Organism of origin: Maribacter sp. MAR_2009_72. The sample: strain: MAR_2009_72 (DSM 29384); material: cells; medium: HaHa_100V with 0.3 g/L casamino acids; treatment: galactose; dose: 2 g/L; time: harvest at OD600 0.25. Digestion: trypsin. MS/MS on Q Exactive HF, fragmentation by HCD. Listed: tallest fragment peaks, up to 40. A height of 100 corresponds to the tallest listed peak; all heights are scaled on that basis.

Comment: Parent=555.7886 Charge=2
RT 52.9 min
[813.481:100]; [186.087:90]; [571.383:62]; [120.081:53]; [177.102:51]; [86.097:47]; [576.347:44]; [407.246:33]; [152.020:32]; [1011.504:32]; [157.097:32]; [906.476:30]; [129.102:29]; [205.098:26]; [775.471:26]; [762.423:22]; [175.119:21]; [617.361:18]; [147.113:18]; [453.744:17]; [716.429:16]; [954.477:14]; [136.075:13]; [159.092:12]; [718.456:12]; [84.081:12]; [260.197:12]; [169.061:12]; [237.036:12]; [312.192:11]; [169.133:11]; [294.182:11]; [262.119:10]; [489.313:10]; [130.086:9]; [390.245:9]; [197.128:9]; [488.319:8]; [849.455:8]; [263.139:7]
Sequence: GFGSWSVSKR - very strong
Molecular formula: C50H75N15O14; Monoisotopic mass: 1109.5618 Da; Bonds covered: 7 of 9; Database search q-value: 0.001; Residues whose order the peaks leave open: G1-F2, S8-K9
Marked peaks: K-NH3 immonium at 84.081, F immonium at 120.081, W immonium at 159.092, y1 at 175.119, a2 at 177.102, b2 at 205.098, b3 at 262.119, y3 at 390.245, y8 2+ at 453.744, y4 at 489.313, y5 at 576.347, y6 at 762.423, y7 at 849.455, y8 at 906.476